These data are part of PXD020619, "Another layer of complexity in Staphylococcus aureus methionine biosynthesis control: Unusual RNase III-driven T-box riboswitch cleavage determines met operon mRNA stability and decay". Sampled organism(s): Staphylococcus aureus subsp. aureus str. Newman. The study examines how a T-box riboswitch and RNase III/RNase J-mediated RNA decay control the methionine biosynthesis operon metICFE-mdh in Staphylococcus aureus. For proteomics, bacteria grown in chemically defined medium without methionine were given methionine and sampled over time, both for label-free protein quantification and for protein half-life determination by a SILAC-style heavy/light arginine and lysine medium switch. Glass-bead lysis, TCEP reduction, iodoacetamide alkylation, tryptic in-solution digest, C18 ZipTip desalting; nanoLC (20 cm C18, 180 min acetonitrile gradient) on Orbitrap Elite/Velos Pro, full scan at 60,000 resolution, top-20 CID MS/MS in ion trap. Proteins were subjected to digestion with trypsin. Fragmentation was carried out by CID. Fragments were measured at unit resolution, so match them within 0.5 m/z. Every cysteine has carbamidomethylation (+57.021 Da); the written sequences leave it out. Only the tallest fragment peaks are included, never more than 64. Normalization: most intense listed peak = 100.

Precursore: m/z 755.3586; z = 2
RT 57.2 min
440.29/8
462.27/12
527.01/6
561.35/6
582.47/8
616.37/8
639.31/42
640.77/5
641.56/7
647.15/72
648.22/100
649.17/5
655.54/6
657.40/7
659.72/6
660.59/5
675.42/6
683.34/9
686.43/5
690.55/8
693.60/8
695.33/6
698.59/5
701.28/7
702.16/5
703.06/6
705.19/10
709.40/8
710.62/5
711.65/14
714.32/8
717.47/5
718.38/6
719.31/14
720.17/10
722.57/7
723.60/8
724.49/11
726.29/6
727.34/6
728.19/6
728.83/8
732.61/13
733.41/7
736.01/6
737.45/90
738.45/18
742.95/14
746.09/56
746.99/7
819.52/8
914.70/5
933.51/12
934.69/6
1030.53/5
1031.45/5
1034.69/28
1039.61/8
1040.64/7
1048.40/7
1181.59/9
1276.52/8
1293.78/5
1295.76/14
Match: TINM(ox)TNEEVEVSK
Chance of being right: 0.99
Next best: none
Modifications: oxidation on M4; Elemental formula: C61H104N16O26S; Monoisotopic mass: 1508.7028 Da; Mass error: -0.1 ppm; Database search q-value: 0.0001; Precursor neutral mass: 1508.703 Da
Fragment ions:
462.27,y4+
561.35,y5+
690.55,y6+
819.52,y7+
933.51,y8+
1034.69,y9+
1181.59,y10+
1295.76,y11+
648.22,y11++
705.19,y12++
582.47,y10-H2O++
1030.53,b9-H2O+
1031.45,b9-NH3+
746.09,prec-H2O++
934.69,y8+ isotope